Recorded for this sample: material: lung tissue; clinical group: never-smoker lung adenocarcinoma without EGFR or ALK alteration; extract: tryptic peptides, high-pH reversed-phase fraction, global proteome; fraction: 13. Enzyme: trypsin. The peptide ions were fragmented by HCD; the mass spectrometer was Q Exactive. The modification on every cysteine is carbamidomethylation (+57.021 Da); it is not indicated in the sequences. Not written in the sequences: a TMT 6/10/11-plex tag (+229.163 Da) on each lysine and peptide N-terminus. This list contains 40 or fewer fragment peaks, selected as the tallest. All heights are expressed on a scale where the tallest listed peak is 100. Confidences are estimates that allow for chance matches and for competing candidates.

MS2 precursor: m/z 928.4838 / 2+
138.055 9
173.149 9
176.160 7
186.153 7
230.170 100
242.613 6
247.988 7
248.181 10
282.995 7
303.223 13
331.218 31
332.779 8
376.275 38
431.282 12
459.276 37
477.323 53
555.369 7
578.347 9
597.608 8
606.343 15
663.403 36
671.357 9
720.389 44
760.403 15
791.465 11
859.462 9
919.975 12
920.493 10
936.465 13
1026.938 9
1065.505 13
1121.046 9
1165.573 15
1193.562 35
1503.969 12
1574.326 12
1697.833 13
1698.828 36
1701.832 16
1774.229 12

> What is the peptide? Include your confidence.
TQFNSEEQWTK
Estimated confidence: 0.99
Runners-up: none

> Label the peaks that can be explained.
tag ion 230.17
a1 303.22
b1 331.22
y1 376.28
a2 431.28
b2 459.28
y2 477.32
a3 578.35
b3 606.34
y3 663.40
b4 720.39
y4 791.47
prec-NH3 2+ 919.98
b6 936.47
b7 1065.51
a8 1165.57
b8 1193.56

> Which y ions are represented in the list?
y1, y2, y3 and y4.

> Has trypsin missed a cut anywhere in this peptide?
No missed sites.

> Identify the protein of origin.
Beclin-1 (BECN1, Q14457), residues 417 to 427.

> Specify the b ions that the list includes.
b1, b2, b3, b4, b6, b7 and b8.